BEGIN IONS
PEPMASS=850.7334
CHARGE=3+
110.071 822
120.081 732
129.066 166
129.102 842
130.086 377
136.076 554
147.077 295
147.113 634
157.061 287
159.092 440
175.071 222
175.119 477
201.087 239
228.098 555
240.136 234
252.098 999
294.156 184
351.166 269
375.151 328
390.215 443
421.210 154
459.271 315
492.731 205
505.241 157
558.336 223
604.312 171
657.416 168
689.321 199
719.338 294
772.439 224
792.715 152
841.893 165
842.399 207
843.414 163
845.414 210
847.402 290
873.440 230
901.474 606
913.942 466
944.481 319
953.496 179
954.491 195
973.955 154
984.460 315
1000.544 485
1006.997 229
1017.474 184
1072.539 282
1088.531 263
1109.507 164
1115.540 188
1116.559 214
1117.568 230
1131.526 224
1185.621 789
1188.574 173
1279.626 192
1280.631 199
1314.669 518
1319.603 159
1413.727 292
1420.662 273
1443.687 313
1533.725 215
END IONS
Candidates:
1. SSAEYSVHK[+27.9949]ITSTFHQDVDGWK: 0.90
Chemical formula: C113H164N30O38 | Calculated monoisotopic mass: 2549.1823 Da | Share of listed intensity explained: 58% | From protein: Laminin subunit gamma-2 (LAMC2, Q13753) | Protein positions: 198-219 | Protein's organism: Homo sapiens | Neutral mass: 2549.178 Da
Fragment ions: 110.071 H immonium | 120.081 F immonium | 129.102 y(1)-H2O | 130.086 y(1)-NH3 | 136.076 Y immonium | 147.077 a(2) | 147.113 y(1) | 157.061 b(2)-H2O | 159.092 W immonium | 175.071 b(2) | 201.087 AE internal | 228.098 b(3)-H2O | 294.156 HK[+27.9949] internal | 351.166 y(6)-H2O++ | 375.151 b(4) | 390.215 y(3) | 492.731 y(8)++ | 505.241 y(4) | 604.312 y(5) | 719.338 y(6) | 792.715 y(20)+++ | 843.414 b(15)-H2O++ | 845.414 y(14)++ | 847.402 y(7) | 913.942 y(15)++ | 954.491 y(16)-H2O++ | 973.955 b(17)++ | 984.460 y(8) | 1006.997 y(17)++ | 1017.474 b(9) | 1088.531 y(18)++ | 1109.507 b(20)++ | 1131.526 y(9) | 1188.574 y(20)++ | 1319.603 y(11) | 1420.662 y(12) | 1533.725 y(13)

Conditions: This sample is of Homo sapiens origin. The sample: material: integrin adhesion complexes from keratinocytes; time: 72 h culture; extract: DTBP-crosslinked integrin adhesion complex isolation, in-gel trypsin digestion. The protease used was trypsin. Instrument used: Q Exactive HF.